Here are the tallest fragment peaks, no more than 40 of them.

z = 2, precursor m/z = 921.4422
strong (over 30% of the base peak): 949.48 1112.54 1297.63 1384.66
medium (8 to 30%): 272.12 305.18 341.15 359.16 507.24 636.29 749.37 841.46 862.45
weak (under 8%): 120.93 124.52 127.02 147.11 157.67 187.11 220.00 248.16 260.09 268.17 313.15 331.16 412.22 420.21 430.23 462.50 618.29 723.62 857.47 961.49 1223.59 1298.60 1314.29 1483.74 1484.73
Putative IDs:
1) VGDSVSGQYSLLESDGTK	high
Theoretical neutral mass: 1840.8691 Da; Matched intensity: 82%; Order not fixed by the main ion series: V1-D3, G7-Q8
Ion assignments: 1384.66: y13, 1112.54: y10, 949.48: y9, 1297.63: y12, 749.37: y7, 341.15: b4-H2O, 507.24: y5, 636.29: y6, 359.16: b4, 862.45: y8, 305.18: y3, 272.12: b3, 1223.59: y11-NH3, 331.16: a4, 1483.74: y14, 260.09: internal GDS, 420.21: y4, 187.11: internal SV, 248.16: y2, 147.11: y1

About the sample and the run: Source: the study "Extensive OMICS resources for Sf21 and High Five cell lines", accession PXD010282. The study covers Spodoptera frugiperda and Trichoplusia ni. Sample conditions: strain: High Five; material: cells; extract: tryptic peptides, high pH reversed-phase prefractionated; method: MaxQuant Andromeda peak list, HCD FTMS. Peptides were generated by digestion with trypsin. Fragment m/z values are singly charged equivalents where a charge could be assigned, and as recorded otherwise.